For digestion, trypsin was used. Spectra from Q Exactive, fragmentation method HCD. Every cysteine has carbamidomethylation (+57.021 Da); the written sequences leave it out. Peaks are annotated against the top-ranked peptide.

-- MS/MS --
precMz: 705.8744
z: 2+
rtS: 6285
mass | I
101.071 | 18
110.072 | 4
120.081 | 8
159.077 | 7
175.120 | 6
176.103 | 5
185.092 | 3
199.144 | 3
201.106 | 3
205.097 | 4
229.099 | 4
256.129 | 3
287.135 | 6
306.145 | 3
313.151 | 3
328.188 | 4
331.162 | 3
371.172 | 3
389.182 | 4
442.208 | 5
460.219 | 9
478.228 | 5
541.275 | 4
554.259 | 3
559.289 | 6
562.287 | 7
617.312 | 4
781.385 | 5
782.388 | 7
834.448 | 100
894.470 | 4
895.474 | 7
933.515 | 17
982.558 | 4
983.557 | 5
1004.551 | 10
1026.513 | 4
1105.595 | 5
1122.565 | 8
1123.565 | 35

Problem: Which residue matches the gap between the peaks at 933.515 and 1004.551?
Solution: The residue mass of alanine (A) is 71.037, which matches the gap of 71.036.

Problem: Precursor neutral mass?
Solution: 1409.734 Da. Working: subtract the proton mass 1.00728 from the m/z, then multiply by 2.

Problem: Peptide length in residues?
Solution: Residue count: 13.

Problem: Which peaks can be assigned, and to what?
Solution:
  834.448 y7
  101.071 Imm-Q
  933.515 y8
  1004.551 y9
  460.219 b5-H2O
  120.081 Imm-F
  175.120 y1
  559.289 b6-H2O
  1105.595 y10
  478.228 b5
  205.097 b2
  389.182 b4-H2O
  331.162 internal GTTA
  306.145 b3

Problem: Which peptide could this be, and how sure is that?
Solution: FGTTAVPTYQIGR
Assignment confidence: secure, 99%
Probably co-isolated: TGQPMINLYTDR [z=2] - b2 159.077, b3 287.135, y4 554.259, y6 781.385, y7 894.470, y9 1122.565